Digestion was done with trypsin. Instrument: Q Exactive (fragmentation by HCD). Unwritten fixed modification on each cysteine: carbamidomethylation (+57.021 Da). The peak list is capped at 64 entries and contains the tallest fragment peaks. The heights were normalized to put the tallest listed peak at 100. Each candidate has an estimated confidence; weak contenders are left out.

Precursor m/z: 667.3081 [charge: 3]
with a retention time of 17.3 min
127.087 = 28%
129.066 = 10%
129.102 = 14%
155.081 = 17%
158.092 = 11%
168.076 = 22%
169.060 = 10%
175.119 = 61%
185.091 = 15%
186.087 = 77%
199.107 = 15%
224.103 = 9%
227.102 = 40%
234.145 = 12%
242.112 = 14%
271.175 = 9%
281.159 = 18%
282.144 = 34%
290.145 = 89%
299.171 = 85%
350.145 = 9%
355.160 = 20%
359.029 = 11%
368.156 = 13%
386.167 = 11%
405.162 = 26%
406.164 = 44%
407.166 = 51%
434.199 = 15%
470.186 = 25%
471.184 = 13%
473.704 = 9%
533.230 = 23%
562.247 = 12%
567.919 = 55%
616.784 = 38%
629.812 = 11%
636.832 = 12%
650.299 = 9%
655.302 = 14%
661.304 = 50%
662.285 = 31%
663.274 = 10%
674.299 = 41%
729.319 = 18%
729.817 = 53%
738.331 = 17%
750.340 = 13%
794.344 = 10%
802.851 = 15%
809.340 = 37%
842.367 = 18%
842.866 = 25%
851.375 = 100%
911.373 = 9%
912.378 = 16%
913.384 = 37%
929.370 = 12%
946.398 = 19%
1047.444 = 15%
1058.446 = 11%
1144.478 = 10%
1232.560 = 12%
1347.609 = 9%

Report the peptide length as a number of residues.
The peptide has 18 residues.

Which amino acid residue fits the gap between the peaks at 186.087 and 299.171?
Measured gap 113.084 versus residue mass 113.084: a match to leucine or isoleucine (L/I).

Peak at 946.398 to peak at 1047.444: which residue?
The spacing of 101.046 matches threonine (T), whose residue mass is 101.048.

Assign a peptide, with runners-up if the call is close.
QGLPEQN(deam)GKTHFEAGDDR (prob. 0.99)

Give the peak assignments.
y1+ at 175.12, y2+ at 290.15, y5+ at 533.23, y7+ at 809.34, y8+ at 946.40, y8++ at 473.70, y9+ at 1047.44, y11+ at 1232.56, y11++ at 616.78, y12++ at 674.30, y13++ at 738.33, y14++ at 802.85, y15++ at 851.38, y15+++ at 567.92, b2+ at 186.09, b3+ at 299.17, y8-NH3+ at 929.37, y13-H2O++ at 729.32, y13-NH3++ at 729.82, y15-H2O++ at 842.37, y15-NH3++ at 842.87, b2-H2O+ at 168.08, b2-NH3+ at 169.06, b3-H2O+ at 281.16, b3-NH3+ at 282.14, b7-H2O+ at 750.34, a2+ at 158.09, a3+ at 271.18, p-H2O+++ at 661.30, int. AG at 129.07, int. PE-CO at 199.11, int. PE at 227.10, int. PEQ at 355.16, int. PEQN(deam) at 470.19, int. PEQN(deam)GK at 655.30